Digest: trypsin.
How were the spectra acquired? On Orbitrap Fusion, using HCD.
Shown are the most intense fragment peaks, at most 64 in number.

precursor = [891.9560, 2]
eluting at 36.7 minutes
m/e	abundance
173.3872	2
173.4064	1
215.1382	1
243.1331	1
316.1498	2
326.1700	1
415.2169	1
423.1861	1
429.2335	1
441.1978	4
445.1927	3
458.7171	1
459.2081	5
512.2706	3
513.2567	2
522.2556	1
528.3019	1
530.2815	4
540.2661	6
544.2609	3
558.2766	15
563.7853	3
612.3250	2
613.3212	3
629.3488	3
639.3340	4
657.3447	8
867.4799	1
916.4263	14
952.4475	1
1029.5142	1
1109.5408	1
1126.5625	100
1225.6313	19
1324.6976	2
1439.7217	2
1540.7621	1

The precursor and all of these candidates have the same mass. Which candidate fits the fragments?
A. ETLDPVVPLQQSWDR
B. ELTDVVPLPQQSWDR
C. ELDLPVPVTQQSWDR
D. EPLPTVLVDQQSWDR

B, namely ELTDVVPLPQQSWDR.

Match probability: 99%
What each peak is: 215.1382 a2, 243.1331 b2, 316.1498 int. TDV, 326.1700 b3-18, 415.2169 int. TDVV, 429.2335 int. LTDV, 441.1978 b4-18, 458.7171 y7^2, 459.2081 b4, 530.2815 a5, 540.2661 b5-18, 558.2766 b5, 563.7853 y9^2, 613.3212 y10^2, 629.3488 a6, 639.3340 b6-18, 657.3447 b6, 867.4799 b8, 916.4263 y7, 1029.5142 y8, 1109.5408 y9-17, 1126.5625 y9, 1225.6313 y10, 1324.6976 y11, 1439.7217 y12, 1540.7621 y13